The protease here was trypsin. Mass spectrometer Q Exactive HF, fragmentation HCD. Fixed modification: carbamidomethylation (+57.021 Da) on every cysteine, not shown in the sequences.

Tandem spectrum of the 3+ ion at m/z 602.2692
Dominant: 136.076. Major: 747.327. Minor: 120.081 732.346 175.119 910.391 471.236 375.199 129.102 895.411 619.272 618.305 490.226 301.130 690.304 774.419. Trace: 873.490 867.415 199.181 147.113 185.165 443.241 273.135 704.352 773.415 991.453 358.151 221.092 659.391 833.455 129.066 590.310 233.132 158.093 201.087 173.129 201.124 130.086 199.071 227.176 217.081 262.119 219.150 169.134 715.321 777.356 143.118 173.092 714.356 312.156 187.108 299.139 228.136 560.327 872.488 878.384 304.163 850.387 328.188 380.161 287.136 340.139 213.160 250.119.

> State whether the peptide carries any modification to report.
No modifications to list.

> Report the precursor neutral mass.
1803.786 Da, the result of (m/z minus 1.00728) times 3.

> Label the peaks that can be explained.
y1 +R (175.12), y2 +E (304.16), y3 +A (375.20), y4 +D (490.23), y5 +E (619.27), y6 +A (690.30), y7 +G (747.33), y8 +Y (910.39), b2 +HY (301.13), b3 +G (358.15), b4 +L (471.24), b5 +F (618.31), b6 +N (732.35), b7 +Y (895.41), y1-NH3 (158.09), y2-NH3 (287.14), b3-H2O (340.14), b6-NH3 (715.32), b7-NH3 (878.38), a2 (273.14), a4 (443.24), a5 (590.31), a6 (704.35), a7 (867.42), int. GA (129.07), int. AE-CO (173.09), int. AE (201.09), int. YG (221.09), int. FN (262.12), imm. F (120.08), imm. Y (136.08)

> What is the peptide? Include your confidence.
HYGLFNYYGAEDAER (confidence 0.99)

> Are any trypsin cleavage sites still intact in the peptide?
Missed cleavages: none.

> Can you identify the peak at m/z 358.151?
The peak at m/z 358.151 is assigned to b3, which represents the first 3 residues (HYG), charge 1+.

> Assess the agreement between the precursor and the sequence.
theoretical_mz=602.2690; error=+0.3 ppm.

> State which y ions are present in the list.
y1, y2, y3, y4, y5, y6, y7 and y8.